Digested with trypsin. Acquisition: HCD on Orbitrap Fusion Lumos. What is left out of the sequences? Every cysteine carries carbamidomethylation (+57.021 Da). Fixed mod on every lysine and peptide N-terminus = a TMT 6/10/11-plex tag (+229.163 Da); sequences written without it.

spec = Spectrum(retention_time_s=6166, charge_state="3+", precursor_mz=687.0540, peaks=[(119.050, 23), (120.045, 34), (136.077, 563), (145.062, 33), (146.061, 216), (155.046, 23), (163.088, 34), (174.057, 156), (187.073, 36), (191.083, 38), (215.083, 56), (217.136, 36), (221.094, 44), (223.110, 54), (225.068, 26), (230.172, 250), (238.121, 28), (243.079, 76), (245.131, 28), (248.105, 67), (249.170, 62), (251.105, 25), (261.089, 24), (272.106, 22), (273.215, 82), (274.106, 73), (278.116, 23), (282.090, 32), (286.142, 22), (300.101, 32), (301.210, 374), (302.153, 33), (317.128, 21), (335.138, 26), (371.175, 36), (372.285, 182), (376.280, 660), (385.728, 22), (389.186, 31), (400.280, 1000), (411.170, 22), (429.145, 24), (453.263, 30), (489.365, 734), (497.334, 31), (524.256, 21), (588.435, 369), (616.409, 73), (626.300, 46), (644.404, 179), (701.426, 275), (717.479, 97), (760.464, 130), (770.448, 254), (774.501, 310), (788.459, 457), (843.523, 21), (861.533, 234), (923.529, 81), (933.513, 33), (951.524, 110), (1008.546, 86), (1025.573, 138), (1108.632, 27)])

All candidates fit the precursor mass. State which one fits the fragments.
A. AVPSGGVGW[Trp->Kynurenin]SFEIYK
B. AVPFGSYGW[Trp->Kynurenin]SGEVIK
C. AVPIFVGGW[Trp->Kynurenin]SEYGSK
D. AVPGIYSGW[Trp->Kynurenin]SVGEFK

Answer: B

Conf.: 90%
Fragment matches: 376.280 (y1+), 489.365 (y2+), 588.435 (y3+), 717.479 (y4+), 774.501 (y5+), 861.533 (y6+), 1108.632 (y8+), 301.210 (b1+), 400.280 (b2+), 497.334 (b3+), 644.404 (b4+), 701.426 (b5+), 788.459 (b6+), 951.524 (b7+), 1008.546 (b8+), 843.523 (y6-H2O+), 770.448 (b6-H2O+), 933.513 (b7-H2O+), 273.215 (a1+), 372.285 (a2+), 616.409 (a4+), 760.464 (a6+), 923.529 (a7+), 145.062 (internal-GS), 187.073 (internal-GE), 217.136 (internal-PF-CO), 221.094 (internal-YG), 223.110 (internal-SY-CO), 245.131 (internal-PF), 248.105 (internal-GW[Trp->Kynurenin]), 251.105 (internal-SY), 274.106 (internal-SGE), 278.116 (internal-W[Trp->Kynurenin]S), 286.142 (internal-GEV), 302.153 (internal-PFG), 317.128 (internal-GW[Trp->Kynurenin]S-H2O), 335.138 (internal-GW[Trp->Kynurenin]S), 389.186 (internal-PFGS), 411.170 (internal-YGW[Trp->Kynurenin]), 136.077 (imm. Y), 230.172 (intact tag)